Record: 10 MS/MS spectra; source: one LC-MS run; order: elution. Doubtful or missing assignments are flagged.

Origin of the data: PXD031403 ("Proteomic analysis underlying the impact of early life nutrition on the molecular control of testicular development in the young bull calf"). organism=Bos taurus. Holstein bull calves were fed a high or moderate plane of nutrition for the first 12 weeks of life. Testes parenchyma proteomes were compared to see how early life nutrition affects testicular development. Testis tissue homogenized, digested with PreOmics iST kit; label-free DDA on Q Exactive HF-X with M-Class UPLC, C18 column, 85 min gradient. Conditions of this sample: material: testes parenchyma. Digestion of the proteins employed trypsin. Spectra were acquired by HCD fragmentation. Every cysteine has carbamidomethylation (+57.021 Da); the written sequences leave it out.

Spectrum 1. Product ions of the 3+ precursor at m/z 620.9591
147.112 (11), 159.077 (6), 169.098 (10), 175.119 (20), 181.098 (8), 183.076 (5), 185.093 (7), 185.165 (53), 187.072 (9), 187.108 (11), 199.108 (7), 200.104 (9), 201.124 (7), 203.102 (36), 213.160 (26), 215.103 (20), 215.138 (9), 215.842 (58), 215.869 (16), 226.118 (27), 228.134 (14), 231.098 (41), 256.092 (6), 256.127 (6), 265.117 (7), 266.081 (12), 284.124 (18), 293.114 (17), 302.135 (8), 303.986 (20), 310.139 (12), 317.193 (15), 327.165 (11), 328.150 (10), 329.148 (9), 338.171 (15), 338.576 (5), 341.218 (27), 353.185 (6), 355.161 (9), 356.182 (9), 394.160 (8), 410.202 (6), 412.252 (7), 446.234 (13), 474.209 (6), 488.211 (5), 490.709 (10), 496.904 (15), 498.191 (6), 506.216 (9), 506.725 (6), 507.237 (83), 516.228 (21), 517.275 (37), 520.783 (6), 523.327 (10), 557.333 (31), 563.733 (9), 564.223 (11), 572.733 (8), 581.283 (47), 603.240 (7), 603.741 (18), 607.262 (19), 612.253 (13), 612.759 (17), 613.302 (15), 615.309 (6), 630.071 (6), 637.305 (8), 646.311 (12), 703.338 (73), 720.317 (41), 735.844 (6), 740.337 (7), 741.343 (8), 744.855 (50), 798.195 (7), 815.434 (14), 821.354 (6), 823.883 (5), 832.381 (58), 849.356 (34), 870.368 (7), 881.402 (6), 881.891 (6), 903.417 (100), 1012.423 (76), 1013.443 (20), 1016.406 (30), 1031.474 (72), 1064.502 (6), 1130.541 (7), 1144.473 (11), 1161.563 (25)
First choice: VDSAPTEPPSHSGTTSYK (0.90)
Precursor mass error: +0.9 ppm
Taxon: Bos taurus
Identified fragments: 147.11 [y1]; 187.11 [a2]; 199.11 [y3++]; 215.10 [b2]; 284.12 [b3-H2O]; 302.14 [b3]; 355.16 [b4-H2O]; 581.28 [y11++]; 735.84 [y14-H2O++]; 744.86 [y14++]; 823.88 [y16++]; 881.40 [y17++]; 1064.50 [y10]; 1161.56 [y11]
Likely co-fragmented peptide: TEYEVDSEDR (2+), giving 175.12 [y1]; 231.10 [b2]; 394.16 [b3]; 720.32 [y6]; 849.36 [y7]; 1012.42 [y8]

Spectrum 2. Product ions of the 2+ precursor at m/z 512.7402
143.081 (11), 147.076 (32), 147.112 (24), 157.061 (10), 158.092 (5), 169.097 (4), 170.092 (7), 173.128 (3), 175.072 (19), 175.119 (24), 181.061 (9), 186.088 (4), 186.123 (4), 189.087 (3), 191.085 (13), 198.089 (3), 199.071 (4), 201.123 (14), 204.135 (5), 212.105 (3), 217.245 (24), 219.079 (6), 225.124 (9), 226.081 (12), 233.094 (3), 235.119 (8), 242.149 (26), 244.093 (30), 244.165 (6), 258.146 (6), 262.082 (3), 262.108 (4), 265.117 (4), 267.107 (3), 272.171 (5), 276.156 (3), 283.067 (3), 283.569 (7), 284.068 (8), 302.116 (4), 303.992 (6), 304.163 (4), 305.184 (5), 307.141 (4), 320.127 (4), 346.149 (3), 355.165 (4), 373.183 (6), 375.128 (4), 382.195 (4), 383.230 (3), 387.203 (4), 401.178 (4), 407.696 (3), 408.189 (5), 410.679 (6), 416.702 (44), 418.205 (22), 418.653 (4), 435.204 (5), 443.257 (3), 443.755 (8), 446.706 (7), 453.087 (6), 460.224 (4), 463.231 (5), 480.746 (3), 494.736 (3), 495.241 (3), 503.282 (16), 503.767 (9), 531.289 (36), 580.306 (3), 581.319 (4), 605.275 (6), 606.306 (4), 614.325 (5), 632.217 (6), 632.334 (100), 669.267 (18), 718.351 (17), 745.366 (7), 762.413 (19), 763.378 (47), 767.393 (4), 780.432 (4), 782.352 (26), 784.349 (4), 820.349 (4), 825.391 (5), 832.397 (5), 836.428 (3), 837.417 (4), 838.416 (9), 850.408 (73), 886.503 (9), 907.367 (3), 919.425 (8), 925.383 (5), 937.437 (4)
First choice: SSSMTLNER (0.99)
Precursor mass error: +0.3 ppm
Identified fragments: 147.08 [a2]; 157.06 [b2-H2O]; 158.09 [y1-NH3]; 175.07 [b2]; 175.12 [y1]; 191.09 [SM-CO internal]; 219.08 [SM internal]; 233.09 [MT internal]; 244.09 [b3-H2O]; 262.11 [b3]; 302.12 [SMT-H2O internal]; 304.16 [y2]; 320.13 [SMT internal]; 373.18 [y6-H2O++]; 375.13 [b4-H2O]; 382.20 [y6++]; 401.18 [y3-NH3]; 416.70 [y7-H2O++]; 418.21 [y3]; 460.22 [y8-H2O++]; 531.29 [y4]; 614.33 [y5-H2O]; 632.33 [y5]; 745.37 [y6-H2O]; 763.38 [y6]; 832.40 [y7-H2O]; 850.41 [y7]; 919.43 [y8-H2O]; 937.44 [y8]

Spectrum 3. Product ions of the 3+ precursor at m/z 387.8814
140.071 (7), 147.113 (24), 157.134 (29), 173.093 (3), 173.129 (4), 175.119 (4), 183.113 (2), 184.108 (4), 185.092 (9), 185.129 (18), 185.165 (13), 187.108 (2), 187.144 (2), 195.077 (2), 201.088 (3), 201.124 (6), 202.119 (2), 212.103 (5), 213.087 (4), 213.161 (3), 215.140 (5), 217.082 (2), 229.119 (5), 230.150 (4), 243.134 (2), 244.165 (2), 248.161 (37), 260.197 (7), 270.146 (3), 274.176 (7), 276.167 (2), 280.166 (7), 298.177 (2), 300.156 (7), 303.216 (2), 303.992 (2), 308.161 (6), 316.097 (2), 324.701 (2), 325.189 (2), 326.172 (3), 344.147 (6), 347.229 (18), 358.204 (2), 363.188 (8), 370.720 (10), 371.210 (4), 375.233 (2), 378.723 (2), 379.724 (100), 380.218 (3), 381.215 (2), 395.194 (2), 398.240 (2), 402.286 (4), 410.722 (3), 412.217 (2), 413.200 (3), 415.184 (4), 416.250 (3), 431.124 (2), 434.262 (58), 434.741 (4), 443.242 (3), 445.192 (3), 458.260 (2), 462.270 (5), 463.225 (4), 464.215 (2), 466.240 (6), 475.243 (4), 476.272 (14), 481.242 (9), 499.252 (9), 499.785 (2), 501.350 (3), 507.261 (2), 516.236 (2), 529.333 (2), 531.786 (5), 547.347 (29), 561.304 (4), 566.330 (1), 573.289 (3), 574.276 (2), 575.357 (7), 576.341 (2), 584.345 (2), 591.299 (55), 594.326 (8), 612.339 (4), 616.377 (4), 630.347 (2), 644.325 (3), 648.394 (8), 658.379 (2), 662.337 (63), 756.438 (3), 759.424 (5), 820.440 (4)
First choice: VLEGM[+15.9949]DVVRK (0.90)
Precursor mass error: +0.0 ppm
Identified fragments: 147.11 [y1]; 185.17 [a2]; 213.16 [b2]; 303.22 [y2]; 378.72 [y7-CH4SO++]; 381.22 [b4-H2O]; 402.29 [y3]; 410.72 [y7++]; 443.24 [y8-CH4SO++]; 466.24 [y8-H2O++]; 475.24 [y8++]; 499.79 [y9-CH4SO++]; 501.35 [y4]; 531.79 [y9++]; 616.38 [y5]; 756.44 [y7-CH4SO]; 820.44 [y7]

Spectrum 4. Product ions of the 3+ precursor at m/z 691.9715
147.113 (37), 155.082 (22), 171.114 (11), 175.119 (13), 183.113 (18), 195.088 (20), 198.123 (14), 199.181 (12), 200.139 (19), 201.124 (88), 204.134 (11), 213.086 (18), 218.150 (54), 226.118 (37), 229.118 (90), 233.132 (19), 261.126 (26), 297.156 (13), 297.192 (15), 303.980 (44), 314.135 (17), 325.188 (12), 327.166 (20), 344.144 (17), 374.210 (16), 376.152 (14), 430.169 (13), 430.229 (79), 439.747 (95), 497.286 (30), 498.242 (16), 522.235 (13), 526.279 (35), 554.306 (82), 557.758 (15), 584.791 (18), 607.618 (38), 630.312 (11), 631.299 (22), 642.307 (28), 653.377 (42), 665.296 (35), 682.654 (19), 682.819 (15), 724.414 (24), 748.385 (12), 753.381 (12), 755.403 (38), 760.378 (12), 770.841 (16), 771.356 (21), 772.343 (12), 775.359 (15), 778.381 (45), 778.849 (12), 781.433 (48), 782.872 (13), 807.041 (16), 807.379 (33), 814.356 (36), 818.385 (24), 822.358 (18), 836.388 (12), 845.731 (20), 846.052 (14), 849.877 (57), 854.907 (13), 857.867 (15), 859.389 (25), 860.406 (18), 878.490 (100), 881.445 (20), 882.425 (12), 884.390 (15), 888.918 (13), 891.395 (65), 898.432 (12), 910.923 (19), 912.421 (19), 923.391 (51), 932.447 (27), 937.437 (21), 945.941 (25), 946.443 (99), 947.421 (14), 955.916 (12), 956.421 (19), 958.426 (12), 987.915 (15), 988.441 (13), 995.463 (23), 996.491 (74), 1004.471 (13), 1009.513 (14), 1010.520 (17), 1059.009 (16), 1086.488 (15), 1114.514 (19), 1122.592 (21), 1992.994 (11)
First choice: VEM[+15.9949]ASGEERAEALEM[+15.9949]MMK (0.45) or VEM[+15.9949]ASGEERAEALEMM[+15.9949]MK (0.25) or VEM[+15.9949]ASGEERAEALEMMM[+15.9949]K (0.05) or VEMASGEERAEALEM[+15.9949]M[+15.9949]MK (0.05)
Taxon: Bos taurus
Identified fragments for the leading candidate: 147.11 [y1]; 201.12 [a2]; 229.12 [b2]; 261.13 [y2-NH3]; 376.15 [b3]; 770.84 [y13++]; 814.36 [y14++]; 849.88 [y15++]; 891.40 [y16-CH4SO++]; 923.39 [y16++]; 955.92 [y17-CH4SO++]; 956.42 [y17-CH4SO++ isotope]; 987.92 [y17++]

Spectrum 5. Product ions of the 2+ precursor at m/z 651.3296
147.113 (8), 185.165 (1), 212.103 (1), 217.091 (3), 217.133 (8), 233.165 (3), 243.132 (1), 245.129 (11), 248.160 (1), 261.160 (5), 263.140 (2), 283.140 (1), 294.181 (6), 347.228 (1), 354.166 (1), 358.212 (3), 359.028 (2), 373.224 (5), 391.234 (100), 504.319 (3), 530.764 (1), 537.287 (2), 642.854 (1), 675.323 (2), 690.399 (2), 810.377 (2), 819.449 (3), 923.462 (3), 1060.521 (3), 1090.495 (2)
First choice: [-17.0265]-QELEETEIVTK (0.90)
Precursor mass error: +3.7 ppm
Identified fragments: 147.11 [y1]; 248.16 [y2]; 347.23 [y3]; 354.17 [b3]; 690.40 [y6]; 819.45 [y7]

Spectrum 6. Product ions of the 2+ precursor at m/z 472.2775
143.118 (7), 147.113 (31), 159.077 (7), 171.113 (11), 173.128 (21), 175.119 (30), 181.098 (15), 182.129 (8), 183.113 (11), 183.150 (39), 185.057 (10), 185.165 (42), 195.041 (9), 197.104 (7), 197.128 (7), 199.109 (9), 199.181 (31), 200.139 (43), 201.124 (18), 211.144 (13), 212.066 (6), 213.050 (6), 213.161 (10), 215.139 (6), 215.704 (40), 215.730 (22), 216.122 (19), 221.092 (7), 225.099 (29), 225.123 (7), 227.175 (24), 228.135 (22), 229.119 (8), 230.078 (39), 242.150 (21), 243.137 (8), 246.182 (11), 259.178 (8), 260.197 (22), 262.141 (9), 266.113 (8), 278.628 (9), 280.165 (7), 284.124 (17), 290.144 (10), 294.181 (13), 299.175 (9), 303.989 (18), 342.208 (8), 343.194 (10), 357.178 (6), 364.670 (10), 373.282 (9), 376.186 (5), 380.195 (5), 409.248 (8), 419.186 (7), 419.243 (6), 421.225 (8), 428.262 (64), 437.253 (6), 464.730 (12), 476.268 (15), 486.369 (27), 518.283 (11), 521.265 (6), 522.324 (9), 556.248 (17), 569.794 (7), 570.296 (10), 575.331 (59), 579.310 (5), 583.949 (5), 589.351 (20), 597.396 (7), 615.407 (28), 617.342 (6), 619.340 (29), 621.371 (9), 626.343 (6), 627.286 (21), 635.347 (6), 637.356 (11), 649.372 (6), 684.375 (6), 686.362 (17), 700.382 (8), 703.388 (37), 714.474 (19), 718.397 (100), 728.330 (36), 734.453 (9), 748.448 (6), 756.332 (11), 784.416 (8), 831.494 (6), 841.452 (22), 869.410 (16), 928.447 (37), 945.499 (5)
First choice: DNVELILK (0.90)
Precursor mass error: +2.0 ppm
Taxon: Bos taurus
Identified fragments: 147.11 [y1]; 212.07 [b2-H2O]; 213.05 [b2-NH3]; 230.08 [b2]; 260.20 [y2]; 373.28 [y3]; 486.37 [y4]; 597.40 [y5-H2O]; 615.41 [y5]; 714.47 [y6]
Likely co-fragmented peptide: VISHPTLPISITAHEDR (4+), giving 175.12 [y1]; 213.16 [b2]; 290.14 [y2]; 419.19 [y3]; 437.25 [b4]; 556.25 [y4]; 627.29 [y5]; 728.33 [y6]; 928.45 [y8]

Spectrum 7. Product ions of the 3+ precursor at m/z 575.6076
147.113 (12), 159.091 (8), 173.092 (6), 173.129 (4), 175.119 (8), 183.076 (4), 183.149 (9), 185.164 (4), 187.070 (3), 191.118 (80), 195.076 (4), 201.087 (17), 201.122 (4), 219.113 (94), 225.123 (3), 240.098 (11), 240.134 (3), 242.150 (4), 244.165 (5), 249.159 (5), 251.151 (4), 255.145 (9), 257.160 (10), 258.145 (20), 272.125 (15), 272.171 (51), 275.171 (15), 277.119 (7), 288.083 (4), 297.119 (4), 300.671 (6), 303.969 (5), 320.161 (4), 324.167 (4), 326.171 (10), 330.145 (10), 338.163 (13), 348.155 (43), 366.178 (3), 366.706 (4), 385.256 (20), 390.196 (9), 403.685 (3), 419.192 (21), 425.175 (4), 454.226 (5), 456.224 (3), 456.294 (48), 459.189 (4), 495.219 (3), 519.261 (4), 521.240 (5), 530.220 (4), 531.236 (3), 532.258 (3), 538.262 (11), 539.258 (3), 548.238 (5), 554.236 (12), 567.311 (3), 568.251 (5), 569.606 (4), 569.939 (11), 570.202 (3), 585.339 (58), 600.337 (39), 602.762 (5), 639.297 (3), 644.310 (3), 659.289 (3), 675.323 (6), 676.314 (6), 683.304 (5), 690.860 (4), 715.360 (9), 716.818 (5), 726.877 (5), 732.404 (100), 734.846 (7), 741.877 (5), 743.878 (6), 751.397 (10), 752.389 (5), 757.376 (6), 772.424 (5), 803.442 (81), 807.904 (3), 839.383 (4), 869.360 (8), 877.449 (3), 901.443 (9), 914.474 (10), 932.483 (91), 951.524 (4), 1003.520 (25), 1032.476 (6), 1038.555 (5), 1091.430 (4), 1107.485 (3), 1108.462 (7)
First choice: QQGELHMWDPIDQK (0.99)
Precursor mass error: +1.3 ppm
Taxon: Bos taurus
Identified fragments: 147.11 [y1]; 159.09 [imm W]; 240.10 [b2-NH3]; 257.16 [y2-H2O]; 258.15 [y2-NH3]; 275.17 [y2]; 297.12 [b3-NH3]; 300.67 [y5++]; 338.16 [b6-H2O++]; 390.20 [y3]; 403.69 [b7-H2O++]; 425.18 [b4-H2O]; 538.26 [b5-H2O]; 554.24 [b9-H2O++]; 569.61 [precursor-H2O+++]; 600.34 [y5]; 602.76 [b10-H2O++]; 675.32 [b6-H2O]; 715.36 [y6]; 716.82 [b12-H2O++]; 734.85 [y12++]; 901.44 [y7]; 1032.48 [y8]; 1108.46 [b9-NH3]

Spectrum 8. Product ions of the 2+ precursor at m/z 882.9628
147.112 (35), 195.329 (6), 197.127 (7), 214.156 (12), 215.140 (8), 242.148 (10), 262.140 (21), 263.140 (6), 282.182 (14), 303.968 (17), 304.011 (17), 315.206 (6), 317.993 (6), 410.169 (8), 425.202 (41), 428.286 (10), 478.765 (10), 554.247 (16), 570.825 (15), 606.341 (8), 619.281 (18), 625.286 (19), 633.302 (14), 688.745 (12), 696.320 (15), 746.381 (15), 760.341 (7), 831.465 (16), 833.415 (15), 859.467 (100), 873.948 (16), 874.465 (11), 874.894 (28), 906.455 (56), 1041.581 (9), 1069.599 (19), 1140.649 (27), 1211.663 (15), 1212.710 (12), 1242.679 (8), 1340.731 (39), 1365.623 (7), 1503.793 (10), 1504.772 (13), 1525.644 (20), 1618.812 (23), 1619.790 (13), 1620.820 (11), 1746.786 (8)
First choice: FAREEIIPLAAEYDK (0.99)
Precursor mass error: +0.9 ppm
Taxon: Bos taurus
Identified fragments: 147.11 [y1]; 262.14 [y2]; 282.18 [PLA internal]; 425.20 [y3]; 478.77 [b8++]; 554.25 [y4]; 570.83 [b10++]; 606.34 [b11++]; 625.29 [y5]; 633.30 [b5]; 696.32 [y6]; 746.38 [b6]; 859.47 [b7]; 873.95 [precursor-H2O++]; 874.47 [precursor-NH3++]; 906.46 [y8]; 1069.60 [b9]; 1140.65 [b10]; 1211.66 [b11]; 1340.73 [b12]; 1503.79 [b13]; 1618.81 [b14]

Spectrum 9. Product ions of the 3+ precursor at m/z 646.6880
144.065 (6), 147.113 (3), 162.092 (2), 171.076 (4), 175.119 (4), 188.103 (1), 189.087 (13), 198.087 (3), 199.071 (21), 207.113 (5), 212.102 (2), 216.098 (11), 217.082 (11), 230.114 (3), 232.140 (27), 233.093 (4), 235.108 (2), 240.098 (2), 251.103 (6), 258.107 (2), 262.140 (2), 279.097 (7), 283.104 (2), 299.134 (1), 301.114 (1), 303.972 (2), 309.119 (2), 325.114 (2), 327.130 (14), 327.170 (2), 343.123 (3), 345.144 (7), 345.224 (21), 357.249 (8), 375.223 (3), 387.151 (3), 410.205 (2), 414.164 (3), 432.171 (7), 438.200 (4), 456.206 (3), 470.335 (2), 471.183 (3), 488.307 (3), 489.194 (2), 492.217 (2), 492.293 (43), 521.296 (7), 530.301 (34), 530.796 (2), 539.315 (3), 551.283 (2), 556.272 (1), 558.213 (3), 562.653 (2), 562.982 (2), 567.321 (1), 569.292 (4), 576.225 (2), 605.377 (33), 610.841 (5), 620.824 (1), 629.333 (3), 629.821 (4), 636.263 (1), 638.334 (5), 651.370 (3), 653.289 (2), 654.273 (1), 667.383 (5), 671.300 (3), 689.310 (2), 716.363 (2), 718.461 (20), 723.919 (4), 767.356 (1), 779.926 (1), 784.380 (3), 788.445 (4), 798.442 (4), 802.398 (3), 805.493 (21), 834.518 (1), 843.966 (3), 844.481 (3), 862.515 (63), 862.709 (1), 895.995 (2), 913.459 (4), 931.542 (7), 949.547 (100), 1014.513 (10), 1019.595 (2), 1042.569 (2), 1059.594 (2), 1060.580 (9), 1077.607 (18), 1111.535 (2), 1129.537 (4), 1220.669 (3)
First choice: FSQELLSNGQLNHLPLK (0.90)
Precursor mass error: +2.6 ppm
Taxon: Bos taurus
Identified fragments: 147.11 [y1]; 207.11 [a2]; 235.11 [b2]; 357.25 [y3]; 470.34 [y4]; 567.32 [y10++]; 610.84 [y11++]; 667.38 [y12++]; 723.92 [y13++]; 779.93 [y14-NH3++]; 788.45 [y14++]; 834.52 [y7]; 843.97 [y15-NH3++]; 896.00 [y16++]; 1019.60 [y9]; 1220.67 [y11]
Likely co-fragmented peptide: DTQSGSLLFIGR (2+), giving 175.12 [y1]; 217.08 [b2]; 232.14 [y2]; 345.22 [y3]; 432.17 [b4]; 489.19 [b5]; 492.29 [y4]; 576.23 [b6]; 605.38 [y5]; 689.31 [b7]; 718.46 [y6]; 802.40 [b8]; 805.49 [y7]; 862.52 [y8]; 949.55 [y9]; 1077.61 [y10]

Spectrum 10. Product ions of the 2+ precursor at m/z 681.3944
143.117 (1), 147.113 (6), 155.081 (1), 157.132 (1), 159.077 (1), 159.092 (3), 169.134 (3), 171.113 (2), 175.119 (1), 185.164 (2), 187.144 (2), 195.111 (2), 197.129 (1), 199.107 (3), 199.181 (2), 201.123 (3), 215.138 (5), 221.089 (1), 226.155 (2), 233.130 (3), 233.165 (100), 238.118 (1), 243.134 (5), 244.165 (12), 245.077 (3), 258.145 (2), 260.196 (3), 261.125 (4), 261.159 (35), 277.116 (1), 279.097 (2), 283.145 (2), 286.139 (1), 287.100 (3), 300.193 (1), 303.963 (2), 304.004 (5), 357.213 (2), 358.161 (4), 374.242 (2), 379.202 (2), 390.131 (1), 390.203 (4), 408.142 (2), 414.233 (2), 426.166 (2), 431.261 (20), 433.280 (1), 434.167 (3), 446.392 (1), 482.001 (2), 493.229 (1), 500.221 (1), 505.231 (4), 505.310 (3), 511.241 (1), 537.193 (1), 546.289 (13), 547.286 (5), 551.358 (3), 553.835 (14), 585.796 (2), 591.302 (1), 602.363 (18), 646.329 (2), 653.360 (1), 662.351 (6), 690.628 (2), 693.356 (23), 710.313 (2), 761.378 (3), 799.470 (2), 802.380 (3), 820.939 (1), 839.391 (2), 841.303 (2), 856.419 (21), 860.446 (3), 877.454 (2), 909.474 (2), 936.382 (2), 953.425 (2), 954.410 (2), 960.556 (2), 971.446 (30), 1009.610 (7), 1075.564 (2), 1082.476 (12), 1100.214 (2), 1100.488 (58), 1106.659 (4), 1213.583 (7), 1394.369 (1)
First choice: GTPPPIFTPPLPK (0.90)
Precursor mass error: -0.9 ppm
Taxon: Bos taurus
Identified fragments: 147.11 [y1]; 159.08 [b2]; 226.16 [y2-H2O]; 238.12 [b3-H2O]; 244.17 [y2]; 505.31 [y9++]; 551.36 [y5]; 553.84 [y10++]; 602.36 [y11++]; 799.47 [y7]; 1009.61 [y9]; 1106.66 [y10]
Likely co-fragmented peptide: FLEDYFDGNLK (2+), giving 260.20 [y2]; 261.16 [b2]; 374.24 [y3]; 390.20 [b3]; 431.26 [y4]; 505.23 [b4]; 546.29 [y5]; 693.36 [y6]; 856.42 [y7]; 971.45 [y8]; 1100.49 [y9]; 1213.58 [y10]